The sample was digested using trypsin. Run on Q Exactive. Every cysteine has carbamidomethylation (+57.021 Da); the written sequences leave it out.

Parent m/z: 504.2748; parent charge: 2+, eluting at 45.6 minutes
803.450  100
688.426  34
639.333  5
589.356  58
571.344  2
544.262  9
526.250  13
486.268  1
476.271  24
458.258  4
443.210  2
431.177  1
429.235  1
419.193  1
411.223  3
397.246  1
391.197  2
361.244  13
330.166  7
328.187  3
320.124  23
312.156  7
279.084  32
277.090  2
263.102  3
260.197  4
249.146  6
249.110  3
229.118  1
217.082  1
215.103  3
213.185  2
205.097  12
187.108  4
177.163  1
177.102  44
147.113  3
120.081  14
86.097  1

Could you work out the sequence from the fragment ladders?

Neutral mass 1006.535 Da (precursor m/z 504.2748, 2+).

In the y series, reading runs from the C-terminus and begins at water plus a proton (19.018):
y1 147.113: +128.095 = K
y2 260.197: +113.084 = L/I
y3 361.244: +101.047 = T
y4 476.271: +115.027 = D
y5 589.356: +113.085 = L/I
y6 688.426: +99.070 = V
y7 803.450: +115.024 = D
Step from the last y ion to MH+: 204.09 = possibly F + G (order not shown)

Beginning at a proton (1.007), read the b ions from the N-terminus:
b2 205.097: +204.090 = possibly F + G (order not shown)
b3 320.124: +115.027 = D
b4 419.193: +99.069 = V

Result: [gap 204.090]DVLDTLK, incomplete where a mass is shown. L stands for leucine or isoleucine, which have the same mass.

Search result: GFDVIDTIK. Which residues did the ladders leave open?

Gap 204.090 -> GF (204.090)
Calculated mass 1006.534 Da; observed 1006.535 Da.

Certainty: 99%
Marked peaks: 86.097 L/I immonium; 120.081 F immonium; 147.113 y1; 177.102 a2; 187.108 int. DV-28; 205.097 b2; 215.103 int. DV; 217.082 int. DT; 229.118 int. ID; 260.197 y2; 263.102 int. FD; 312.156 int. IDT-18; 320.124 b3; 328.187 int. DVI; 330.166 int. IDT; 361.244 y3; 391.197 a4; 419.193 b4; 429.235 int. VIDT; 458.258 y4-18; 476.271 y4; 571.344 y5-18; 589.356 y5; 688.426 y6; 803.450 y7